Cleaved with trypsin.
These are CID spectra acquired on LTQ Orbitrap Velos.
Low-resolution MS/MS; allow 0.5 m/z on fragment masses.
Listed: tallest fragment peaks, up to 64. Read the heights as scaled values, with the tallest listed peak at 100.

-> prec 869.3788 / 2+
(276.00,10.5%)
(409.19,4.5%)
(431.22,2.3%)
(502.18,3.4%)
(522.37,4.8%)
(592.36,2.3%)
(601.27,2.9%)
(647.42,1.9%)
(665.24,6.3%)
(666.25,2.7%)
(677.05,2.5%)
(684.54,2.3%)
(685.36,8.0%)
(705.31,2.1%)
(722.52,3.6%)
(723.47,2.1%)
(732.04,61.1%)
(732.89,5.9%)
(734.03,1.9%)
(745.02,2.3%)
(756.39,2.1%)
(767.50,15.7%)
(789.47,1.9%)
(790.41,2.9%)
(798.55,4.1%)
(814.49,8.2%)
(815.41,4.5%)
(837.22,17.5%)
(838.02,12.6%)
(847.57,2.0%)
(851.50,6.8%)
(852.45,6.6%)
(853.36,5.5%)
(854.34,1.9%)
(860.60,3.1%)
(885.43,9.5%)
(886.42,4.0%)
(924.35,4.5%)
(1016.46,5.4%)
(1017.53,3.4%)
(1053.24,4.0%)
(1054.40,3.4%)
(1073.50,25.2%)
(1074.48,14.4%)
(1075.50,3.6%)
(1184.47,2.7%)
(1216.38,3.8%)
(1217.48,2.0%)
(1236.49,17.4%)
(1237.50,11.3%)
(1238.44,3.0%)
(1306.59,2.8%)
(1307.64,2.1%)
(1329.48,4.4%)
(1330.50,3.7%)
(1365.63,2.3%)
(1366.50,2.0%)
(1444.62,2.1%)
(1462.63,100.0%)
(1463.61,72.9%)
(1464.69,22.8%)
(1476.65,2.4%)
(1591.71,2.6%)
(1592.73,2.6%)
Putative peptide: M[Oxidation]GAPEYGMAEYLFDK
Assignment confidence: 99%
Chemical formula: C78H112N16O25S2
Calculated monoisotopic mass: 1736.7426 Da
Matched intensity: 76%
Bonds covered: 13 of 14
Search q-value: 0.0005
Fragment assignments:
(276.00,10.5%) (b3)
(409.19,4.5%) (y3)
(431.22,2.3%) (unassigned)
(502.18,3.4%) (b5)
(522.37,4.8%) (y4)
(592.36,2.3%) (unassigned)
(601.27,2.9%) (unassigned)
(647.42,1.9%) (unassigned)
(665.24,6.3%) (b6)
(666.25,2.7%) (b6 isotope)
(677.05,2.5%) (unassigned)
(684.54,2.3%) (unassigned)
(685.36,8.0%) (y5)
(705.31,2.1%) (unassigned)
(722.52,3.6%) (unassigned)
(723.47,2.1%) (unassigned)
(732.04,61.1%) (y12++)
(732.89,5.9%) (unassigned)
(734.03,1.9%) (unassigned)
(745.02,2.3%) (unassigned)
(756.39,2.1%) (unassigned)
(767.50,15.7%) (y13++)
(789.47,1.9%) (unassigned)
(790.41,2.9%) (unassigned)
(798.55,4.1%) (unassigned)
(814.49,8.2%) (y6)
(815.41,4.5%) (y6 isotope)
(837.22,17.5%) (unassigned)
(838.02,12.6%) (unassigned)
(847.57,2.0%) (unassigned)
(851.50,6.8%) (unassigned)
(852.45,6.6%) (unassigned)
(853.36,5.5%) (b8)
(854.34,1.9%) (b8 isotope)
(860.60,3.1%) (unassigned)
(885.43,9.5%) (y7)
(886.42,4.0%) (y7 isotope)
(924.35,4.5%) (b9)
(1016.46,5.4%) (y8)
(1017.53,3.4%) (y8 isotope)
(1053.24,4.0%) (unassigned)
(1054.40,3.4%) (unassigned)
(1073.50,25.2%) (y9)
(1074.48,14.4%) (y9 isotope)
(1075.50,3.6%) (unassigned)
(1184.47,2.7%) (unassigned)
(1216.38,3.8%) (b11)
(1217.48,2.0%) (b11 isotope)
(1236.49,17.4%) (y10)
(1237.50,11.3%) (y10 isotope)
(1238.44,3.0%) (unassigned)
(1306.59,2.8%) (unassigned)
(1307.64,2.1%) (unassigned)
(1329.48,4.4%) (b12)
(1330.50,3.7%) (b12 isotope)
(1365.63,2.3%) (y11)
(1366.50,2.0%) (y11 isotope)
(1444.62,2.1%) (y12-H2O)
(1462.63,100.0%) (y12)
(1463.61,72.9%) (y12 isotope)
(1464.69,22.8%) (unassigned)
(1476.65,2.4%) (b13)
(1591.71,2.6%) (b14)
(1592.73,2.6%) (b14 isotope)